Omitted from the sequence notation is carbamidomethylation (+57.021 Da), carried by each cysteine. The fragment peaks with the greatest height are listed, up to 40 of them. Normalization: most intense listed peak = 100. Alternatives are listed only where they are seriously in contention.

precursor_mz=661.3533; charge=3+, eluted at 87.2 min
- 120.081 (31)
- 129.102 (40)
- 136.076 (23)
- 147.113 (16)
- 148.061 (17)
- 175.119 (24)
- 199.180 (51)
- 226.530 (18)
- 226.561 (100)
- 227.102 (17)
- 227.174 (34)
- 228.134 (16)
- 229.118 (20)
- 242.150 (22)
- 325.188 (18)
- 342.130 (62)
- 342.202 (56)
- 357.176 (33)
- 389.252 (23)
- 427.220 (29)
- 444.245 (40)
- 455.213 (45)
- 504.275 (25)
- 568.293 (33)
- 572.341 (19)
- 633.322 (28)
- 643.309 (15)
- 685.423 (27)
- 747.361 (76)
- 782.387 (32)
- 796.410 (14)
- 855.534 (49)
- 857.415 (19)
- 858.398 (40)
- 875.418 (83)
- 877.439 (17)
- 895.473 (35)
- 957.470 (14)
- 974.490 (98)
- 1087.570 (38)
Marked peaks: 175.119 y1+; 389.252 y3+; 504.275 y4+; 633.322 y5+; 747.361 y6+; 875.418 y7+; 974.490 y8+; 1087.570 y9+; 227.174 b2+; 342.202 b3+; 782.387 b7+; 895.473 b8+; 857.415 y7-H2O+; 858.398 y7-NH3+; 957.470 y8-NH3+; 199.180 a2+; 227.102 PE internal; 228.134 VQ internal; 229.118 LD internal; 342.130 PED internal; 455.213 PEDI internal; 568.293 PEDII internal
Candidate: ILDVPEDIIVQNEDITR
Probability correct: 0.99
Elemental formula: C86H144N22O31
Calculated mass: 1981.0368 Da
Error: +0.6 ppm
Intensity explained: 62%
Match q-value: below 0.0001
Protein match: Redox-sensing transcriptional repressor Rex (rex, H9UBT4)
Species: Fervidobacterium pennivorans
Neutral mass: 1981.038 Da
Order taken from the database: V4-D7, I15-T16

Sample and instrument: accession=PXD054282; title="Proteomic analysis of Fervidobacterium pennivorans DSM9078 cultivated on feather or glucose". The sample under study is from Fervidobacterium pennivorans DSM 9078. Digestion was done with trypsin. Data acquired on Orbitrap Exploris 480.